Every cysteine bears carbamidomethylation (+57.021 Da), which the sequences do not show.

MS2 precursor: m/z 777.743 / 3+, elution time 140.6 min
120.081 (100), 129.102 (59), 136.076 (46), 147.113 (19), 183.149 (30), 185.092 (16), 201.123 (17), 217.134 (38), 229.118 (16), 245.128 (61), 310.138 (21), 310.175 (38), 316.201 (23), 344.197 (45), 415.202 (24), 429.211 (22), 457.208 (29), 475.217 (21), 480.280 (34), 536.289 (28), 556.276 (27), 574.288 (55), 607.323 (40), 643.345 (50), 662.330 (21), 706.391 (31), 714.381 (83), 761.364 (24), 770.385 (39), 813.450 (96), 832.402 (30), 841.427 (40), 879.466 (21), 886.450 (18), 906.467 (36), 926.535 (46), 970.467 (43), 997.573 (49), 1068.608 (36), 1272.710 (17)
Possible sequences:
1. ETPFVPIGM[Oxidation]AGFAAIVAYGLYK (almost certain)
Calculated mass: 2330.2021 Da
Intensity explained: 71%
Cleavages seen: 12 of 21
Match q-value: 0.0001
Protein match: HIG1 domain family member 1A, mitochondrial (Higd1a, Q9JLR9)
Position in protein: 26-47
Protein's organism: Mus musculus
Residues the ladder does not order: E1-F4, P6-A10, G11-F12, G19-L20
Fragment ions:
120.081: immonium F
813.450: y7
714.381: y6
245.128: int PF
129.102: y1-H2O
574.288: b5
643.345: y5
997.573: y9
136.076: immonium Y
926.535: y8
344.197: int PFV
970.467: b9-H2O
217.134: int PF-CO
310.175: y2
1068.608: y10
480.280: y4
457.208: b4-H2O
556.276: b5-H2O
415.202: int PIGM[Oxidation]
879.466: y17 2+
475.217: b4
310.138: b3-H2O
147.113: y1
1272.710: y12

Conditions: The material is from Mus musculus. Peptides were produced with trypsin as the protease.